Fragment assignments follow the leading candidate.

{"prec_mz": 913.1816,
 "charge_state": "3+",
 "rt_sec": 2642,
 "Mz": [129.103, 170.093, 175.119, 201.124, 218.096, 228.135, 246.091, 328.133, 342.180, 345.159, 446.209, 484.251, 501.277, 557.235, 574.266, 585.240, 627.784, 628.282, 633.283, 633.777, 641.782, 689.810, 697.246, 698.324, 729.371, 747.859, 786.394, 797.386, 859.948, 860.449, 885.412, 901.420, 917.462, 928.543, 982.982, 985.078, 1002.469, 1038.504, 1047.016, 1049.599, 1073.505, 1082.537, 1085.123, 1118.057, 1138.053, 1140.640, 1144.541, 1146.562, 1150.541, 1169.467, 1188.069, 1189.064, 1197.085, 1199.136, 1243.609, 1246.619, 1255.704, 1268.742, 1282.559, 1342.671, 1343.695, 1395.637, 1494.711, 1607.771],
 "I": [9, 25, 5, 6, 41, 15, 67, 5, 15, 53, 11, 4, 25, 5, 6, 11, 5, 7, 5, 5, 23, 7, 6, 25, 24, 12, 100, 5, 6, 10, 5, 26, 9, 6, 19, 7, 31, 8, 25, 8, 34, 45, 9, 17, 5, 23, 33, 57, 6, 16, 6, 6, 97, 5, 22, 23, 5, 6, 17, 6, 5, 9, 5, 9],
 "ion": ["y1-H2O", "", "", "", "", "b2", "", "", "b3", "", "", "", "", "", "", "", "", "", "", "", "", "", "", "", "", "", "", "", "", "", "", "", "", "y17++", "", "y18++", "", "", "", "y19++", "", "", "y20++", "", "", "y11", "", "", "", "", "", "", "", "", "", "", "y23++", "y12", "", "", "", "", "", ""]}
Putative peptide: LNNLNAEILEFVVKPNSAVNGQIIK 0.90
PTMs: none
Calculated mass: 2736.5174 Da
Explained intensity: 9%
Bonds covered: 8 of 24
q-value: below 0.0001
Source protein: Trk system potassium uptake protein TrkA (Celly_0645, F0RB78)
Organism: Cellulophaga lytica
Residues the ladder does not order: L1-N2, L4-N5, L9-V13, P15-K25

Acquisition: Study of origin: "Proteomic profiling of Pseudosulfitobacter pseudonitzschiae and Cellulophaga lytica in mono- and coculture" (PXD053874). Species listed for the study: Cellulophaga lytica and Pseudosulfitobacter pseudonitzschiae. Sample details: material: cells from agar colonies; medium: RMAR agar (1.2% agar). Digest: trypsin. Fragmentation by HCD; spectra measured on Orbitrap Exploris 480.